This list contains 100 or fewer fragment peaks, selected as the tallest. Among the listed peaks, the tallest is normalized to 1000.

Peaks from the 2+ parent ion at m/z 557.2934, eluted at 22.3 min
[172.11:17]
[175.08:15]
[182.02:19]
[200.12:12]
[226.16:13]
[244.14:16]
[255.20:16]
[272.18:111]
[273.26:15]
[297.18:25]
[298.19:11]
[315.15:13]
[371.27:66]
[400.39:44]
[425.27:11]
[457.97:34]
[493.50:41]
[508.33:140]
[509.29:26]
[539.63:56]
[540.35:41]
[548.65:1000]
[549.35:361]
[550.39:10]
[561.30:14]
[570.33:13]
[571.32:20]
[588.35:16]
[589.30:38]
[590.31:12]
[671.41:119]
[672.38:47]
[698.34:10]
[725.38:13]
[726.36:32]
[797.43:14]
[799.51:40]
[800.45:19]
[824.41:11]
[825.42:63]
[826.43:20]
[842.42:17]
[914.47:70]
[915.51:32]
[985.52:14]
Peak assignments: 272.18 y2 +PR; 371.27 y3 +V; 508.33 y4 +H; 671.41 y5 +Y; 799.51 y6 +K; 400.39 y6^2+; 914.47 y7 +D; 457.97 y7^2+; 493.50 y8^2+ +A; 297.18 b3-H2O; 589.30 b5-NH3; 726.36 b6-NH3; 825.42 b7-NH3; 548.65 precursor-H2O^2+; 509.29 y4 M+1; 590.31 b5-NH3 M+1; 672.38 y5 M+1; 800.45 y6 M+1; 826.43 b7-NH3 M+1; 915.51 y7 M+1
Best match: QADKYHVPR 99%
Mods: none | Precursor error: -0.4 ppm | Bond coverage: 7 of 8 | Neutral mass: 1112.572 Da | Residues the ladder does not order: P8-R9

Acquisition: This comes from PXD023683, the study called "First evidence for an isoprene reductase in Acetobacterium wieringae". Sample conditions: organism: enrichment culture (Acetobacterium wieringae and Comamonas sp.); material: cells; medium: H2/bicarbonate minimal medium; treatment: no isoprene; time: 10 days. For digestion, trypsin was used. The spectra come from Orbitrap Fusion Lumos, and fragmentation was by HCD. Low-resolution MS/MS; allow 0.5 m/z on fragment masses.